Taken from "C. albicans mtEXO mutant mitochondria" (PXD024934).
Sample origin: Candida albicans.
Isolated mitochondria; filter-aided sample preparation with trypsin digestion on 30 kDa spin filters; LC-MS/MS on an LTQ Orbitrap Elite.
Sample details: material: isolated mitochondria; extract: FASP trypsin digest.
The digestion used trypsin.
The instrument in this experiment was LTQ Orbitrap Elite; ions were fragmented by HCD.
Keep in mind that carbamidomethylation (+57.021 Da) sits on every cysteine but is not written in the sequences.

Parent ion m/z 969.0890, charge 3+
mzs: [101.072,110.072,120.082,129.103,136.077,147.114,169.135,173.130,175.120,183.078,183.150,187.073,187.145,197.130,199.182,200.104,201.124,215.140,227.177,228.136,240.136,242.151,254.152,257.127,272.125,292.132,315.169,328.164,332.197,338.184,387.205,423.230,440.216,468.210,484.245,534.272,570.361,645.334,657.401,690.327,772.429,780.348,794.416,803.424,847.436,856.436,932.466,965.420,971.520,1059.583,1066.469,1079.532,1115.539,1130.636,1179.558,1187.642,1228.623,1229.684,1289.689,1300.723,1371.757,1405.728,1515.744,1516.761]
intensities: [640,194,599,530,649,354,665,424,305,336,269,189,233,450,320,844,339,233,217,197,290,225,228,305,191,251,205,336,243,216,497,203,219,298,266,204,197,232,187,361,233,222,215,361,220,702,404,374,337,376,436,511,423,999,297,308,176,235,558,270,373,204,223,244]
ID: AQQYGEMNDDFDSDPIFEITNHYR, probability 90%
Calculated monoisotopic mass: 2904.2297 Da
Backbone bonds with an ion: 8 of 23
Neutral mass: 2904.245 Da
Assignments: immonium Q (101.072), immonium H (110.072), immonium F (120.082), immonium Y (136.077), y1 (175.120), b2-NH3 (183.078), b2 (200.104), b3 (328.164), y2 (338.184), y10++ (645.334), y6 (803.424), y7 (932.466), y8 (1079.532)
Probable second peptide in the scan: LIPVGTELTADYFSVGQK, charge 2, m/z 969.52; its peaks: y1 (147.114), b2 (227.177), y3 (332.197), y10 (1115.539), y11 (1228.623), y14 (1515.744)